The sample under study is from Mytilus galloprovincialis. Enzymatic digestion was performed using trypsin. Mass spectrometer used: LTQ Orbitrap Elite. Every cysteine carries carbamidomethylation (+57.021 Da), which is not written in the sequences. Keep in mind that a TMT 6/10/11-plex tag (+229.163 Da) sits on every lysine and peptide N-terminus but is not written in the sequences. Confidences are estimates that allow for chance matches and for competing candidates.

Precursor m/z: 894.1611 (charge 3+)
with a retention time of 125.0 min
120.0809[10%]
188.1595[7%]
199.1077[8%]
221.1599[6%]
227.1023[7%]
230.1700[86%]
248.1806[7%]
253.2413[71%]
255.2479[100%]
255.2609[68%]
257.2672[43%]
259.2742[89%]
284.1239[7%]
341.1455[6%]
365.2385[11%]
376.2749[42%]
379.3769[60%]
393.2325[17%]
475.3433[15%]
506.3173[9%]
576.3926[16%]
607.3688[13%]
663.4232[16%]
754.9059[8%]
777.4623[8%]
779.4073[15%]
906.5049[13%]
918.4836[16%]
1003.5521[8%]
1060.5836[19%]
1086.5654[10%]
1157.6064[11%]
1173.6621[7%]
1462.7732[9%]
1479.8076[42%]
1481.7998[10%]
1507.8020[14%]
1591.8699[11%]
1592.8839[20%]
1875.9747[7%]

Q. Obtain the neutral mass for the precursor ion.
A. That works out to 2679.461 Da: (m/z − 1.00728) × 3.

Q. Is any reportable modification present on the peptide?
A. Negative.

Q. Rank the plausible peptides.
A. YLTGDRPAAVSFIGPENSTVK - 99%

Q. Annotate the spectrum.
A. immonium F = 120.08, tag ion = 230.17, internal GPE = 284.12, internal PEN = 341.15, a1 = 365.24, y1 = 376.27, b1 = 393.23, y2 = 475.34, b2 = 506.32, y3 = 576.39, b3 = 607.37, y4 = 663.42, y5 = 777.46, b5 = 779.41, y6 = 906.50, b6-17 = 918.48, y7 = 1003.55, y8 = 1060.58, b8-17 = 1086.57, b9-17 = 1157.61, y9 = 1173.66, a12 = 1479.81, b12 = 1507.80

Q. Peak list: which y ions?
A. y1, y2, y3, y4, y5, y6, y7, y8 and y9.

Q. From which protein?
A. Presequence protease (MGAL_10B073703, A0A8B6ETH4), residues 476 to 496; it is shared, with other genes numbering 1.

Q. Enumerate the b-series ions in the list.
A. b1, b2, b3, b5 and b12.

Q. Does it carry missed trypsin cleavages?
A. Zero.